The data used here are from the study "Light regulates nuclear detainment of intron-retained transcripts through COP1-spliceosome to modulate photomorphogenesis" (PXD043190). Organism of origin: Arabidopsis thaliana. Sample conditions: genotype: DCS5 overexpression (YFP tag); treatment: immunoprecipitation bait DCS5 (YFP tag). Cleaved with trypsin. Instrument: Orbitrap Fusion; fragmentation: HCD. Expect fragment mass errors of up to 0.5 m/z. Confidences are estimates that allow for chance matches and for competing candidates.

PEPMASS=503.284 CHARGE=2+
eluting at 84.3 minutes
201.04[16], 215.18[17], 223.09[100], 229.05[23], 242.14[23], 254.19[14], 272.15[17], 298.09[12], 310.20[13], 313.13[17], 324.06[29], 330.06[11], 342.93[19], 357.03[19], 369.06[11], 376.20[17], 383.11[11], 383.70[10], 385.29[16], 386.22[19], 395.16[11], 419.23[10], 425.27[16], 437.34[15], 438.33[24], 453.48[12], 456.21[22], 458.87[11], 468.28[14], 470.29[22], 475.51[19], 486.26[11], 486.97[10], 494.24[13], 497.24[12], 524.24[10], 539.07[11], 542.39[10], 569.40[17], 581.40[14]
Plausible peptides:
#1 ALGVDILTGF (possible)
#2 AIGVDILTGF (possible)
These differ only by I and L, which have the same mass.
Marked peaks (best match): y2 (223.09); y3 (324.06); y4 (437.34); b3 (242.14); b5 (456.21); b6 (569.40); a4 (313.13); parent-H2O++ (494.24)